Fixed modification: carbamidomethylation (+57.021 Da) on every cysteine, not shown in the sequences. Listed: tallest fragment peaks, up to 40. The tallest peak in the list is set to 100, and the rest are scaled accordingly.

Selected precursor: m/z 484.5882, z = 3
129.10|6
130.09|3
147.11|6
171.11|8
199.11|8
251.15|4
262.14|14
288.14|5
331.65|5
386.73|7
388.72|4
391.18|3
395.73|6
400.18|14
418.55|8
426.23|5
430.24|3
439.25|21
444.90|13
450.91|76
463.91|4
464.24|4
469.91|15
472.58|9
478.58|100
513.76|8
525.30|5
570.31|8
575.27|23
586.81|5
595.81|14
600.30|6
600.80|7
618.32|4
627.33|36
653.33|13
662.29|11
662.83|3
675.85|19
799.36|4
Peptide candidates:
* TPNLVKHSPSEDK - secure, 99%
Modified residues: none
Intensity explained: 86%
Bond coverage: 10 of 12
Neutral mass: 1450.743 Da
Order taken from the database: P9-E11
Annotated peaks: y1 147.11 | y2 262.14 | y5 575.27 | y5^2 288.14 | y6 662.29 | y6^2 331.65 | y7 799.36 | y7^2 400.18 | y9^2 513.76 | y10^2 570.31 | y11^2 627.33 | y11^3 418.55 | y12^2 675.85 | y12^3 450.91 | b2 199.11 | b4 426.23 | b5 525.30 | b7^2 395.73 | b8^2 439.25 | b11^2 595.81 | b12^2 653.33 | y1-18 129.10 | y1-17 130.09 | y11-18^2 618.32 | b7-18^2 386.73 | b8-18^2 430.24 | b11-18^2 586.81 | a2 171.11 | precursor-18^3 478.58

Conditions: Conditions of this sample: run type: standard. Fragment ions were generated by HCD. Origin: chemical peptide synthesis.